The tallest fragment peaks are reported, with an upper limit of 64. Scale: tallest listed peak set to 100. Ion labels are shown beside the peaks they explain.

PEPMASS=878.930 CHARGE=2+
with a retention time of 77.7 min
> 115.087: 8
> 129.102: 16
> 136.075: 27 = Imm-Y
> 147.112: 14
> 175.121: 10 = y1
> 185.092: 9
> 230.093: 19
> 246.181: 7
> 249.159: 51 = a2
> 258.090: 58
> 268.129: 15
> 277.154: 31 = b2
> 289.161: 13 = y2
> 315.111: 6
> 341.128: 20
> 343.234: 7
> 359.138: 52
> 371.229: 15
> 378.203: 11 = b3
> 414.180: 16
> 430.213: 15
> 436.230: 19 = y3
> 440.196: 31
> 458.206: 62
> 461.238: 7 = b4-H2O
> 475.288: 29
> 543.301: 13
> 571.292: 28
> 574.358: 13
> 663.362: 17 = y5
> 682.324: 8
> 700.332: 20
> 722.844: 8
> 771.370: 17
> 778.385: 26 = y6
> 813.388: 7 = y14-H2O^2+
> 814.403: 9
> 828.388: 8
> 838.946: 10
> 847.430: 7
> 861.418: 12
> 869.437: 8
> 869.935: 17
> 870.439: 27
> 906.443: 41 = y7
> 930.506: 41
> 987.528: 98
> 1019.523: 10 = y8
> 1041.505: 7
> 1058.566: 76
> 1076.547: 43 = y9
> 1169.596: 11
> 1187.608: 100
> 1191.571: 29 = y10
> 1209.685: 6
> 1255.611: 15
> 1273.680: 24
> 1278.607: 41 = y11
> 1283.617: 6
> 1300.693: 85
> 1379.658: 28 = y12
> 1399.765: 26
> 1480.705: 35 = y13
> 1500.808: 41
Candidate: LYTTSDGLQDNLFNR
Estimated probability: 0.50
Close rivals: LYTTSDGLQDNIFNR, probability 0.50
The I/L forms fit the peaks equally well.

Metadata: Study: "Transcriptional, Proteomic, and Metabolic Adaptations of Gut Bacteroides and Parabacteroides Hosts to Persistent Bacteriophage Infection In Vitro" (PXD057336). Protease used: trypsin. Instrument: Orbitrap Exploris 480 (fragmentation by HCD).